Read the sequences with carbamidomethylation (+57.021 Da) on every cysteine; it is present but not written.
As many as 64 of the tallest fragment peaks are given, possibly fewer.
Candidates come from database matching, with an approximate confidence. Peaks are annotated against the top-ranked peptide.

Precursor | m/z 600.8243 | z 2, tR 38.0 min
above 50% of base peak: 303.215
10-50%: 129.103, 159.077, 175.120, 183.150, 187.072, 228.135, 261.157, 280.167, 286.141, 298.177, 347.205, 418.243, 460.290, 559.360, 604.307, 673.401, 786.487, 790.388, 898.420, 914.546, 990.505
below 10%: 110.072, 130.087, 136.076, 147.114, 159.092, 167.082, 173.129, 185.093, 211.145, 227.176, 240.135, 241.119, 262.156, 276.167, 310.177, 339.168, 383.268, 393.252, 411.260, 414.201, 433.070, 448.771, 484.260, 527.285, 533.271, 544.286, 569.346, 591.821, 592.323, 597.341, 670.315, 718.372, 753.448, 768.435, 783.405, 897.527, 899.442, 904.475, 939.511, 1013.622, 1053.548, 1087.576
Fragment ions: 175.120 (y1 +R), 303.215 (y2 +K), 418.243 (y3 +N[Deamidated]), 533.271 (y4 +D), 604.307 (y5 +A), 790.388 (y6 +W), 990.505 (y8 +SL), 544.286 (y9^2 +P), 211.145 (b2 +LP), 298.177 (b3 +S), 411.260 (b4 +L), 597.341 (b5 +W), 783.405 (b7 +AD), 280.167 (b3-H2O), 393.252 (b4-H2O), 183.150 (a2), 383.268 (a4), 569.346 (a5), 591.821 (prec-H2O^2), 159.077 (int. AD-CO), 167.082 (int. PS-H2O), 185.093 (int. PS), 187.072 (int. AD), 484.260 (int. PSLW), 159.092 (Imm-W)
Proposed sequence: LPSLWADN[Deamidated]KR
Posterior probability: 99%
Molecular formula: C54H85N15O16; Monoisotopic mass: 1199.6299 Da; Precursor mass error: +3.5 ppm; Explained intensity: 51%; Backbone bonds with an ion: 9 of 9; From protein: Carboxypeptidase D (CPD, O75976); Protein's organism: Homo sapiens

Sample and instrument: Material from Homo sapiens was analysed. Enzyme: trypsin. Fragment ions were generated by HCD.